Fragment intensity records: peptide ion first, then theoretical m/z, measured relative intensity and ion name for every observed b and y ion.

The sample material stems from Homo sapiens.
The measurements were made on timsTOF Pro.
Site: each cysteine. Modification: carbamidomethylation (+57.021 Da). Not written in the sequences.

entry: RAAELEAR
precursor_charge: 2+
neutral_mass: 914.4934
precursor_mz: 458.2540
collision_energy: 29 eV
msms:
  375.199: 75  # y3
  428.225: 57  # b4
  488.283: 100  # y4
  617.325: 39  # y5
  670.352: 58  # b6
  759.400: 33  # y7

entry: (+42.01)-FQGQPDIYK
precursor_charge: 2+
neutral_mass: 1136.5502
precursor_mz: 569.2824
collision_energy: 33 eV
msms:
  310.176: 69  # y2
  423.260: 59  # y3
  503.225: 17  # b4
  600.278: 86  # b5
  715.305: 100  # b6
  828.389: 40  # b7

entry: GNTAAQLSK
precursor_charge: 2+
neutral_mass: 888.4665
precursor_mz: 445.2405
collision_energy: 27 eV
msms:
  234.145: 11  # y2
  347.229: 21  # y3
  415.194: 7  # b5
  475.287: 38  # y4
  543.252: 20  # b6
  546.325: 88  # y5
  617.362: 100  # y6
  718.409: 57  # y7
  743.368: 4  # b8
  832.452: 8  # y8

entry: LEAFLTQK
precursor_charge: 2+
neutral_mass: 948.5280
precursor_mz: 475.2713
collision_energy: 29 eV
msms:
  243.134: 100  # b2
  275.171: 70  # y2
  314.171: 41  # b3
  376.219: 60  # y3
  461.239: 72  # b4
  489.303: 77  # y4
  636.372: 85  # y5
  707.409: 53  # y6
  836.451: 61  # y7